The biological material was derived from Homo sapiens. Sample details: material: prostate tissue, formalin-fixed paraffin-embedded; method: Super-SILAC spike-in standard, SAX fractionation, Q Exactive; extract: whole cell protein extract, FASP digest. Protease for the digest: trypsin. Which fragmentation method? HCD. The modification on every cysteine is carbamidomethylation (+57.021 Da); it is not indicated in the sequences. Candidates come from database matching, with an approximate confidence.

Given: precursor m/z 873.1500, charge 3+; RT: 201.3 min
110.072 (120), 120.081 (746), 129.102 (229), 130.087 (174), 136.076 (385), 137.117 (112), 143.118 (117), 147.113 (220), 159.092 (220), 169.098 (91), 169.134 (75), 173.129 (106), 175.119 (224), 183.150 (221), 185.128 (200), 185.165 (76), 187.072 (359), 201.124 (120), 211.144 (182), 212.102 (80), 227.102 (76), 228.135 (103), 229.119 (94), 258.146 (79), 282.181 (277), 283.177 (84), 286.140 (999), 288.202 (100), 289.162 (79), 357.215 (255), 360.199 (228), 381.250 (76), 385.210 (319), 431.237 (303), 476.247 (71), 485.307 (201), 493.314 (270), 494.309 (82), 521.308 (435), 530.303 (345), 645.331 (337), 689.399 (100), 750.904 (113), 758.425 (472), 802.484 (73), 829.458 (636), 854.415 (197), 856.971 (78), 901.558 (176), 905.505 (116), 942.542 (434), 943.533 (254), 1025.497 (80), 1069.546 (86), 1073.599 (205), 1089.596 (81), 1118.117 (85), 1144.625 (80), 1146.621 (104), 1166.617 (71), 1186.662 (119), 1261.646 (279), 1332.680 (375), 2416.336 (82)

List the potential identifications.
GEVVPLGPGVPALVAN(deam)GFLALDVAANR
ID confidence: 99%

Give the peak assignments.
286.140 is b3; 120.081 is imm. F; 829.458 is y8; 758.425 is y7; 521.308 is internal PLGPGV; 942.542 is y9; 1332.680 is y13; 187.072 is b2; 530.303 is y5; 645.331 is y6; 385.210 is b4; 431.237 is y4; 1261.646 is y12; 282.181 is internal PAL; 357.215 is a4; 360.199 is y3; 175.119 is y1; 183.150 is internal PL-CO; 1073.599 is b12; 185.128 is internal AL; 211.144 is internal PL; 201.124 is internal EV-CO; 1186.662 is b13; 905.505 is b10; 1146.621 is y11; 229.119 is internal EV; 169.098 is internal PA; 1089.596 is y10; 212.102 is internal GPG; 289.162 is y2; 258.146 is a3; 856.971 is y17(2+); 381.250 is internal VPAL

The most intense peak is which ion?
That's b3 at m/z 286.140, in other words the first 3 residues (GEV), charge 1+.

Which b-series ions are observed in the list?
b2, b3, b4, b10, b12 and b13.

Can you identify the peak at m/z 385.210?
That peak, m/z 385.210, is b4: the first 4 residues (GEVV), charge 1+.